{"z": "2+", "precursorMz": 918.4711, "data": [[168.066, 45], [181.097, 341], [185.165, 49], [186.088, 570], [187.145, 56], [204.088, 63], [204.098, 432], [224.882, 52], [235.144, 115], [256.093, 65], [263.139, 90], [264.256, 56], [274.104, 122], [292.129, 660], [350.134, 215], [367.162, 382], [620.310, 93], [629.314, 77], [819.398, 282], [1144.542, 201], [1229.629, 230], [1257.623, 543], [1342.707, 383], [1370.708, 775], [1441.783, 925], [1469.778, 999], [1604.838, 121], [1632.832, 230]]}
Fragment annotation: 204.098 y2 +QG, 367.162 y3 +Y, 274.104 b3 +GDT, 819.398 b7, 1144.542 b11, 1257.623 b12 +L, 629.314 b12++, 1370.708 b13 +L, 1469.778 b14 +V, 1632.832 b15 +Y, 186.088 y2-H2O, 350.134 y3-NH3, 256.093 b3-H2O, 620.310 b12-H2O++, 1229.629 a12, 1342.707 a13, 1441.783 a14, 1604.838 a15, 235.144 VY-CO internal, 263.139 VY internal, 292.129 YQ internal
Ranked matches: {"GDTIEFRGPNGLLVYQG": "90%"}
Molecular formula: C82H126N22O26
Theoretical neutral mass: 1834.9214 Da
Precursor mass error: +3.4 ppm
Share of listed intensity explained: 92%
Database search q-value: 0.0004
Order not shown by the fragments: G1-T3, I4-R7, G8-G11, Q16-G17

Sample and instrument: Peptides analyzed as is, no protease digest. Mass spectrometer used: Q Exactive.